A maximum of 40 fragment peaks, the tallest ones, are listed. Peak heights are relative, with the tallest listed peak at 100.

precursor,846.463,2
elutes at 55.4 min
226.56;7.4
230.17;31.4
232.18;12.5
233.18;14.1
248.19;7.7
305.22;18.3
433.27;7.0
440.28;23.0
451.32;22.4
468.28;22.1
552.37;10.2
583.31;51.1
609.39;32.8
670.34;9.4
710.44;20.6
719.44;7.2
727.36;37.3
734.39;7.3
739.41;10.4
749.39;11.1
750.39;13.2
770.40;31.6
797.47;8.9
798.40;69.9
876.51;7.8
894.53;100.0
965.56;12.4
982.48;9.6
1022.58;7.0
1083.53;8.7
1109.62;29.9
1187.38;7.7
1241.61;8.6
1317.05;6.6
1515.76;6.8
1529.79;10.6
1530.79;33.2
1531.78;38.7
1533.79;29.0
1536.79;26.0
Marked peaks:
- tag ion, 305.22
- a1, 440.28
- y1, 451.32
- b1, 468.28
- y2, 552.37
- b2, 583.31
- y3, 609.39
- b3, 670.34
- y4, 710.44
- b4, 727.36
- a5, 770.40
- y5, 797.47
- b5, 798.40
- y6-H2O, 876.51
- y6, 894.53
- y7, 965.56
- b7, 982.48
- y8, 1022.58
- b8, 1083.53
- y9, 1109.62
- b10, 1241.61
Interpretation: (+304.21)-YDSGAPSTGTK(+304.21)
Estimated confidence: 99%
Modifications: a TMTpro tag on the N-terminus and a TMTpro tag on K11
Calculated monoisotopic mass: 1690.9023 Da
Cleavages seen: 10 of 10
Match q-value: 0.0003
Source protein: Nuclear receptor corepressor 2 (Ncor2, Q9WU42)
Location: 1429-1439
Protein's organism: Mus musculus
Residues whose order the peaks leave open: none

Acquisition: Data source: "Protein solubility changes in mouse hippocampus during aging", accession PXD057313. The specimen is from Mus musculus. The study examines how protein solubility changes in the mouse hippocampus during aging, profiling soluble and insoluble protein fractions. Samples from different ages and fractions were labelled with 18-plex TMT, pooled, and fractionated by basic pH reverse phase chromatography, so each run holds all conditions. Sample conditions: run type: fraction series; material: hippocampus; fraction: 40. The proteins were cleaved with trypsin. Setup: Orbitrap Exploris 480, HCD.